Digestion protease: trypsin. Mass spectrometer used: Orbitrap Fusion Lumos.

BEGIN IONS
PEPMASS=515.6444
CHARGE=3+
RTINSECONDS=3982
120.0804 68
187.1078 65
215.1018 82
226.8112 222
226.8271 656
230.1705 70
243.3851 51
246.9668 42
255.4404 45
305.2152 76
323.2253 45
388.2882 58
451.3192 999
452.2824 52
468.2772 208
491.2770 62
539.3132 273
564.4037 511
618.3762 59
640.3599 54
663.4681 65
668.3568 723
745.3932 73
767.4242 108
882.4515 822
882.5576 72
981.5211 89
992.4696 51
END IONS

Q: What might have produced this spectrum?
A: [TMTpro]-YAQ[Deamidated]VDVIK[TMTpro] [0.99]

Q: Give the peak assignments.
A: 187.1078 internal VD-CO, 215.1018 internal VD, 305.2152 whole tag, 451.3192 y1, 468.2772 b1, 539.3132 b2, 564.4037 y2, 640.3599 a3, 663.4681 y3, 668.3568 b3, 767.4242 b4, 882.4515 b5, 981.5211 b6

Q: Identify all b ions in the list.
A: b1, b2, b3, b4, b5 and b6.

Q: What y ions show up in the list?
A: y1, y2 and y3.